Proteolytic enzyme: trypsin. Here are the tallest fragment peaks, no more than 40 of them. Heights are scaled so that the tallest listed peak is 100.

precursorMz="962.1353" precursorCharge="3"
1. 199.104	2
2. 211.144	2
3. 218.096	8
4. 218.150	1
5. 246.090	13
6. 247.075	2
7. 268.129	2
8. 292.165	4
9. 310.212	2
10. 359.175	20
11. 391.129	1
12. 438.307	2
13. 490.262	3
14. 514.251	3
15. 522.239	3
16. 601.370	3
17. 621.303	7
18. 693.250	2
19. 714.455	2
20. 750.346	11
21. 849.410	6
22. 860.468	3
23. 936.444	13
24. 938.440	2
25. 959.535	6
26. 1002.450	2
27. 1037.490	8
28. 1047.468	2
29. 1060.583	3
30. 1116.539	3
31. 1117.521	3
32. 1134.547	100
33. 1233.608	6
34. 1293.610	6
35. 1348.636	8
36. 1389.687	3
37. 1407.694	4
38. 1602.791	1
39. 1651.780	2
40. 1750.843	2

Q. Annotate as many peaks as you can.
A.
mz,ion
218.150,y(2)
490.262,y(5)
621.303,y(6)
750.346,y(7)
849.410,y(8)
936.444,y(9)
1037.490,y(10)
1134.547,y(11)
1233.608,y(12)
1348.636,y(13)
246.090,b(2)
359.175,b(3)
522.239,b(4)
860.468,b(7)
959.535,b(8)
1060.583,b(9)
1651.780,b(15)
1750.843,b(16)
1116.539,y(11)-H2O
1117.521,y(11)-NH3
218.096,a(2)
211.144,int PI
247.075,int MD
292.165,int YK
310.212,int PIV
391.129,int GSMD
438.307,int KPIV
514.251,int PTSVE

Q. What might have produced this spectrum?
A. NMIYKPIVTSNGSMDVPTSVEMNSAAK
Probability: 99%
Lower-ranked matches: n/a

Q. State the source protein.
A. TROVE domain-containing protein (A0A5K4F375), residues 1928 to 1954 (not unique: other genes encoding it, 2).

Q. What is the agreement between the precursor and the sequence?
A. Against the calculated m/z of 962.1345, the error is +0.8 ppm.

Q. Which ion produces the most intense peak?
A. The peak at m/z 1134.547 comes from y(11), that is, the last 11 residues (PTSVEMNSAAK), charge 1+.

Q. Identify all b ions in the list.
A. b2, b3, b4, b7, b8, b9, b15 and b16.